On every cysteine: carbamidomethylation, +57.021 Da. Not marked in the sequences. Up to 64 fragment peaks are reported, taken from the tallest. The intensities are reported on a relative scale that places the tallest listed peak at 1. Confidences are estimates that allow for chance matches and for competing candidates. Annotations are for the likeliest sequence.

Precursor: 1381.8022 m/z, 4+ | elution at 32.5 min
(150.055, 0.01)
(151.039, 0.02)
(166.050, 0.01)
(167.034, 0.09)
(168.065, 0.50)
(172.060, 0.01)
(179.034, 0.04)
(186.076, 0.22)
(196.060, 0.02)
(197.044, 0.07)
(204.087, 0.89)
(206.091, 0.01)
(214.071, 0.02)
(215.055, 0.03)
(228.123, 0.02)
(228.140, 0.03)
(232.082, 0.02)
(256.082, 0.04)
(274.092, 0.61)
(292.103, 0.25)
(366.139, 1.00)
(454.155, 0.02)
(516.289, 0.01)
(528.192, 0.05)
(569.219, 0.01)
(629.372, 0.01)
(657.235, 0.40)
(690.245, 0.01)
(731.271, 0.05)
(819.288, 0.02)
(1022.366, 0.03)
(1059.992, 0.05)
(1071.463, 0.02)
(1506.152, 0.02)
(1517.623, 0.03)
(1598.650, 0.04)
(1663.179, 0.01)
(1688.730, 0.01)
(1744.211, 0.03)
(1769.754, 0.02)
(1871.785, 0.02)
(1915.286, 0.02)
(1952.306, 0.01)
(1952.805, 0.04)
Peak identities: -
Best candidate: no peptide assigned
Neutral mass: 5523.180 Da

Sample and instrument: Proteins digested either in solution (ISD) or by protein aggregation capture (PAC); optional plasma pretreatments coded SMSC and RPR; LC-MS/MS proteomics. The sample: material: serum. Enzymatic digestion was performed using trypsin. Fragmentation was done with HCD.